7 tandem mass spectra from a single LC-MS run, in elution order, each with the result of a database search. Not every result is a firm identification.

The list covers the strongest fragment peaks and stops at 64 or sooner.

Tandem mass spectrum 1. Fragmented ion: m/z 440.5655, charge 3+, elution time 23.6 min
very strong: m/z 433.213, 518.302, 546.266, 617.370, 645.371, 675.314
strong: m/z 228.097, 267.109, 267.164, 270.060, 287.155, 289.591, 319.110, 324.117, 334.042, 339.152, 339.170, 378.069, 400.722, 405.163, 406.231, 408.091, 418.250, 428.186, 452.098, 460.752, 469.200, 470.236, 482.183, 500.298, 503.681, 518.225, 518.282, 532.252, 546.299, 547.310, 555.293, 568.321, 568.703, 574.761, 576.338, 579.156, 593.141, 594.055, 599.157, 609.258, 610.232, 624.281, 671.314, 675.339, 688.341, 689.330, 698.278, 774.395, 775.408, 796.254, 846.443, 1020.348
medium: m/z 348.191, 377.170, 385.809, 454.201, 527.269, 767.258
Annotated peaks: y4 546.266 | y5 +E 675.314 | y6 +V 774.395 | b3 +FRE 433.213 | b4 +L 546.299 | b5 +V 645.371 | b2-NH3 287.155 | a4 518.302 | a5 617.370
Potential peptides:
1) FRELVEAHYR | 90%
Formula: C60H90N18O16
Calculated mass: 1318.6782 Da

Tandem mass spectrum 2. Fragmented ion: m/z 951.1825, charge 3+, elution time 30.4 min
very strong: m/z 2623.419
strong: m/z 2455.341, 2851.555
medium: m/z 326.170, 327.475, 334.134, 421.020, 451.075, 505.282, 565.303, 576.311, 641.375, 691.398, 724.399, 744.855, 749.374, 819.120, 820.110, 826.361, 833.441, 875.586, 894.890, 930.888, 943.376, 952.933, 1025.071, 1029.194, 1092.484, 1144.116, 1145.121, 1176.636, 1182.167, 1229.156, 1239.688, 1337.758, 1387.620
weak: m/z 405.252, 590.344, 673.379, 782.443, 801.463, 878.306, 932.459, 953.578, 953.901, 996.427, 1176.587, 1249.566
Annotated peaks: y8 782.443 | y12 1176.636 | y25²⁺ 1144.116 | y27 +PA 2455.341 | y29 +PA 2623.419 | b3 +VEP 326.170 | b6 +APA 565.303 | parent 2851.555 | internal-PAPAPA 505.282
Potential peptides:
1) VEPAPAPAAPAPAPAPAKAPEPAAAAPEPVK | 60%

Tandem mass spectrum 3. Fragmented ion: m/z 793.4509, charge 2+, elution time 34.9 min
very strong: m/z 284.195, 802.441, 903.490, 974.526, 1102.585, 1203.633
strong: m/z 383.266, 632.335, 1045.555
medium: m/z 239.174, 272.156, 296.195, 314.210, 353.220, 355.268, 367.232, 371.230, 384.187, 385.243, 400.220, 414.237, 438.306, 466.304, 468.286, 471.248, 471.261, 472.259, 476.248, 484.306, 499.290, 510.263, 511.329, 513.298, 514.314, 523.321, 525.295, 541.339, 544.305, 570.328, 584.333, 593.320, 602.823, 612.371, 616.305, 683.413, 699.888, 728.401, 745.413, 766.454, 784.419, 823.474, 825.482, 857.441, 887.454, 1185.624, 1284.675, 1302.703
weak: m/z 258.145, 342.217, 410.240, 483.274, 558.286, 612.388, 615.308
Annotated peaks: y4 476.248 | y6 +GV 632.335 | y7 +I 745.413 | y8 +G 802.441 | y9 +T 903.490 | y10 +A 974.526 | y11 +A 1045.555 | y12 +G 1102.585 | y13 +T 1203.633 | y14 +V 1302.703 | b3 +VAI 284.195 | b4 +V 383.266 | b5 +T 484.306 | b6 +G 541.339 | b7 +A 612.371 | b8 +A 683.413 | y5-NH3 558.286 | y6-NH3 615.308 | y7-NH3 728.401 | y8-H2O 784.419 | y13-H2O 1185.624 | y13-H2O²⁺ 593.320 | y14-H2O 1284.675 | y15-NH3²⁺ 699.888 | b5-H2O 466.304 | b6-H2O 523.321 | b9-H2O 766.454 | b10-H2O 823.474 | a4 355.268 | internal-VTG 258.145 | internal-IVT-H2O 296.195 | internal-IVT 314.210 | internal-IVTG 371.230 | internal-AIVT 385.243
Potential peptides:
1) VAIVTGAATGIGVETAR | 99%
Formula: C68H120N20O23
Calculated mass: 1584.8835 Da

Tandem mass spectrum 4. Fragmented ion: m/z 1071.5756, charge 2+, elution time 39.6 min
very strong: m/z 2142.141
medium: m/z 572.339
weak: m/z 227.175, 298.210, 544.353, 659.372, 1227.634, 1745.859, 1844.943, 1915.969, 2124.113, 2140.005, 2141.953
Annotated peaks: y6 572.339 | y7 +S 659.372 | y17 1745.859 | y18 +V 1844.943 | y19 +A 1915.969 | b2 +IL 227.175 | b3 +A 298.210 | b5 +VF 544.353 | parent 2142.141
Potential peptides:
1) ILAVFGDSITTDHISPAGSIK | 90%
Formula: C96H156N24O31
Calculated mass: 2141.1368 Da

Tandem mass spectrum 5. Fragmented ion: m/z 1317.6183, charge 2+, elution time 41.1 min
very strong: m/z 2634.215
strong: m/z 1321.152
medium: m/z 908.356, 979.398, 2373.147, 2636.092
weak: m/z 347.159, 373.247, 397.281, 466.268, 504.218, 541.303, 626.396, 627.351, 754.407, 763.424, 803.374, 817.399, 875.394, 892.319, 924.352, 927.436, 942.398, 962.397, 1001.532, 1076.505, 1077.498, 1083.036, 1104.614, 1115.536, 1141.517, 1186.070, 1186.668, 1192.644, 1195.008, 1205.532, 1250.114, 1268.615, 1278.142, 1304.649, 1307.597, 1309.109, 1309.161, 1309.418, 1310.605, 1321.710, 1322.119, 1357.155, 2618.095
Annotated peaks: y8 908.356 | y9 +A 979.398 | b5 541.303 | b10 1115.536 | b4-H2O 466.268 | parent-NH3²⁺ 1309.109 | parent 2634.215
Potential peptides:
1) LIEQGLM[+15.9949]QADAGADILAPSDMMDGR | 60%

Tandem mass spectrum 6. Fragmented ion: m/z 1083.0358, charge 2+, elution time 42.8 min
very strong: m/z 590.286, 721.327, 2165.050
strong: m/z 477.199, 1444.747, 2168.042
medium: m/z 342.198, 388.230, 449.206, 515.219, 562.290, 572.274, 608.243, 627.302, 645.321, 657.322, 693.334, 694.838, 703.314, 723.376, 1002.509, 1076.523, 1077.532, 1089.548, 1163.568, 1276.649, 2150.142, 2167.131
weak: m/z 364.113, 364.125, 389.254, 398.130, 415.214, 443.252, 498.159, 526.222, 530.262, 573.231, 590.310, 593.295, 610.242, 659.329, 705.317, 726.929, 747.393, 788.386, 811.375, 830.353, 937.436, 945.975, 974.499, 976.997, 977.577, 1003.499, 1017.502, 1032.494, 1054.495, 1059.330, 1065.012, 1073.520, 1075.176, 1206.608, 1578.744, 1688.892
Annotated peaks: y7 747.393 | y10 +PTM 1076.523 | y11 +S 1163.568 | y12 +L 1276.649 | y14 +PA 1444.747 | y15²⁺ +M 788.386 | y16 +L 1688.892 | b3 +M[+15.9949]TD 364.113 | b4 +I 477.199 | b5 +L 590.286 | b6 +M 721.327 | b9 +PAL 1002.509 | b10 +S 1089.548 | y10-NH3²⁺ 530.262 | b5-H2O 572.274 | b6-H2O 703.314 | a4 449.206 | a5 562.290 | a6 693.334 | parent 2165.050 | internal-TDIL 443.252
Potential peptides:
1) M[+15.9949]TDILMPALSPTMEEGTLAK | 90%
Formula: C92H157N21O32S3
Calculated mass: 2164.0466 Da

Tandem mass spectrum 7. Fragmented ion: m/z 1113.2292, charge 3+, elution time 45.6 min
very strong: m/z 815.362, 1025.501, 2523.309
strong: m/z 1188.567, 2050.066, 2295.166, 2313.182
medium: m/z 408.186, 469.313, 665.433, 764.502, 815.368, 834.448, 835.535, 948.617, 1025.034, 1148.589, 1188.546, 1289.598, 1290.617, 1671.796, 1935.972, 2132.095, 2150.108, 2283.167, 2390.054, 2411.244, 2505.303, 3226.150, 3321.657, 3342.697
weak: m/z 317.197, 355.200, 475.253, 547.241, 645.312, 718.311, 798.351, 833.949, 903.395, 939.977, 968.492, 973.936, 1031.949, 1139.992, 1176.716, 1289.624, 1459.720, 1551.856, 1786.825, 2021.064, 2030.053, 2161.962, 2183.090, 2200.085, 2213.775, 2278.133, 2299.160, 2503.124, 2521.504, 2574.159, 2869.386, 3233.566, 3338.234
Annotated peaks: y3 +AAR 317.197 | y5 +DD 547.241 | y7 +GN 718.311 | y8 +P 815.362 | y8²⁺ 408.186 | y10 +PI 1025.501 | y11 +Y 1188.567 | y12 +T 1289.624 | y12²⁺ 645.312 | y14 +GI 1459.720 | y16 +PD 1671.796 | y17 +D 1786.825 | y18²⁺ +C[+57.0215] 973.936 | y20 +TN 2161.962 | y22 +LD 2390.054 | y23 +I 2503.124 | y24 +A 2574.159 | y27 +PVV 2869.386 | b4 469.313 | b6 +PV 665.433 | b7 +V 764.502 | b8 +A 835.535 | b9 +I 948.617 | b11 +LD 1176.716 | b14 +TNC[+57.0215] 1551.856 | b15²⁺ +D 833.949 | b17²⁺ +PD 939.977 | b18 +G 1935.972 | b18²⁺ 968.492 | b19²⁺ +I 1025.034 | b20 +T 2150.108 | b21 +Y 2313.182 | b23 +PI 2523.309 | y8-NH3 798.351 | b20-H2O 2132.095 | b21-H2O 2295.166 | b21-NH3²⁺ 1148.589 | b23-H2O 2505.303 | internal-ITYP 475.253
Potential peptides:
1) KLNIPVVAILDTNC[+57.0215]DPDGITYPIPGNDDAAR | 99%
Formula: C145H233N39O49S
Calculated mass: 3336.6660 Da

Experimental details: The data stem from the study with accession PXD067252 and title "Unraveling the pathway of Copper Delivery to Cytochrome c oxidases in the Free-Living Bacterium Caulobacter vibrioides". Sample source (organism): Caulobacter vibrioides NA1000. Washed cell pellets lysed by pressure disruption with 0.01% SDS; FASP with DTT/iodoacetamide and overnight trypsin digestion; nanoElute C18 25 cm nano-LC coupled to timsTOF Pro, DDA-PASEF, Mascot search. Recorded for this sample: strain: NA1000; material: whole cells. The protein sample was treated with trypsin for digestion. The experiment used timsTOF Pro as its mass spectrometer.